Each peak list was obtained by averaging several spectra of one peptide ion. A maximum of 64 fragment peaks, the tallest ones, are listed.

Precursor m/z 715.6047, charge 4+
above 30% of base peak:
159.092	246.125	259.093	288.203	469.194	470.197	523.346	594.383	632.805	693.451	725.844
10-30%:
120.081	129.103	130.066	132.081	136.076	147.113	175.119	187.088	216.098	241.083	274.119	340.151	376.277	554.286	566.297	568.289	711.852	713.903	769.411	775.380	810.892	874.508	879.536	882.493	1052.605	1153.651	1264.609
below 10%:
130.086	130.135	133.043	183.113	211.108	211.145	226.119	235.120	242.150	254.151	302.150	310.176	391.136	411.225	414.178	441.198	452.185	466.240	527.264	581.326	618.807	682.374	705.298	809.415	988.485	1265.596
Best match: LSDEVTDSPM(ox)VDKSWTGLISTGITYK
How sure: 0.75
Not ruled out: LSDEVTDSPMVDKSW(ox)TGLISTGITYK (prob. 0.15)
Positional isomers that this scan does not fully resolve.
Protein's organism: Escherichia coli
Interpreted peaks (best match): 129.103 = y1-H2O | 130.086 = y1-NH3 | 136.076 = immonium Y | 147.113 = y1 | 159.092 = immonium W | 183.113 = b2-H2O | 310.176 = y2 | 411.225 = y3 | 581.326 = y5 | 682.374 = y6 | 769.411 = y7 | 882.493 = y8 | 1052.605 = y10 | 1153.651 = y11

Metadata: Species: Escherichia coli. These are HCD spectra.